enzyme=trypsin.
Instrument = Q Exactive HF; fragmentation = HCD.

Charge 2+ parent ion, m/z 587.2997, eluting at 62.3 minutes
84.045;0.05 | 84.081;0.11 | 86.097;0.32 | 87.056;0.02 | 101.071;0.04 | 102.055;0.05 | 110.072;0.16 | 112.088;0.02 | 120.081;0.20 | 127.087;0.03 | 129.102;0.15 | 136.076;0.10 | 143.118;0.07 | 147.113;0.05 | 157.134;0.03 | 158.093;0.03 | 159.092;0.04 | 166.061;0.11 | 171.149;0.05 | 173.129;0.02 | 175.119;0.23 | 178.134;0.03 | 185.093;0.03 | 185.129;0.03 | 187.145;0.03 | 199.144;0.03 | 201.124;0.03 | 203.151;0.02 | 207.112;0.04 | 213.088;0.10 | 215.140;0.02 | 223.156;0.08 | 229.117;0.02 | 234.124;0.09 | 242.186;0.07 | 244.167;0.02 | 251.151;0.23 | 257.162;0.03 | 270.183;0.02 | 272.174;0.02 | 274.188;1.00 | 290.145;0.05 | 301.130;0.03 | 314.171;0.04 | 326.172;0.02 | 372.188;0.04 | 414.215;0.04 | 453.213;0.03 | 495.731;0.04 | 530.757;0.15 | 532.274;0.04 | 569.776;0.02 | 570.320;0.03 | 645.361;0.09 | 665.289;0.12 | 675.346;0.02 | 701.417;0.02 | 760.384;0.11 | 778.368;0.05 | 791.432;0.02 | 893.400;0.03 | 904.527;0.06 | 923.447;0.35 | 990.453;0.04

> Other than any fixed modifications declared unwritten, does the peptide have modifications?
No modification to report.

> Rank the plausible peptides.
{"LHYDILEDR": "99%"}

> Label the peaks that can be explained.
84.045 = Imm-E-H2O; 86.097 = Imm-L/I; 102.055 = Imm-E; 110.072 = Imm-H; 112.088 = Imm-R-NH3; 136.076 = Imm-Y; 158.093 = y1-NH3; 175.119 = y1; 223.156 = a2; 251.151 = b2; 290.145 = y2; 414.215 = b3; 530.757 = y8++; 532.274 = y4; 645.361 = y5; 760.384 = y6; 923.447 = y7

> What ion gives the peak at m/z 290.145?
m/z 290.145 represents y2, namely the last 2 residues (DR), charge 1+.